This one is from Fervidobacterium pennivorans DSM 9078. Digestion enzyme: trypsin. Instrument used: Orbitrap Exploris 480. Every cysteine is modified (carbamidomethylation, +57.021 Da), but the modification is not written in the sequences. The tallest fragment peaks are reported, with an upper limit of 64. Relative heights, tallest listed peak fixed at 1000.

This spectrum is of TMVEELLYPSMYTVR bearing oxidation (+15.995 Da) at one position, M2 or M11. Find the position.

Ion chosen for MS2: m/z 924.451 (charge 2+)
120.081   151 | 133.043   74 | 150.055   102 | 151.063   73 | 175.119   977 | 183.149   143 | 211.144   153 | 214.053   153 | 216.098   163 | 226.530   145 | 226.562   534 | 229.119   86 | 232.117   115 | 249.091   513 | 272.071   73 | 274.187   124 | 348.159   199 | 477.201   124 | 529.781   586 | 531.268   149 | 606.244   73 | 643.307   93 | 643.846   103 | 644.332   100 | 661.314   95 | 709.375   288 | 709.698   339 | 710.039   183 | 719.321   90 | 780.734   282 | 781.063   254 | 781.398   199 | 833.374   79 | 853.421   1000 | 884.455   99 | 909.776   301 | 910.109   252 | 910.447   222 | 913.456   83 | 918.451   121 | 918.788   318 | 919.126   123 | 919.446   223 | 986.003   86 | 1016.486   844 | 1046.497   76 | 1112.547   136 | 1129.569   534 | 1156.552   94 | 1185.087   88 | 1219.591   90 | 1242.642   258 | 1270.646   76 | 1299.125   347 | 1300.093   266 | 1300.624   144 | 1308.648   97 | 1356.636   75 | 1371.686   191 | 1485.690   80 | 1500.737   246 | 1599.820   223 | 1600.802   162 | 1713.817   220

ion(s): y7 at 853.421, y8 at 1016.486 and y9 at 1129.569 | fits: M2 | does not fit: M11. Site = M2; peptide = TM[Oxidation]VEELLYPSMYTVR.

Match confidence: confident, 99%
Fragment assignments:
* 175.119 = y1
* 274.187 = y2
* 853.421 = y7
* 1016.486 = y8
* 1129.569 = y9
* 1242.642 = y10
* 1371.686 = y11
* 1500.737 = y12
* 1599.820 = y13
* 249.091 = b2
* 348.159 = b3
* 477.201 = b4
* 606.244 = b5
* 719.321 = b6
* 1112.547 = y9-NH3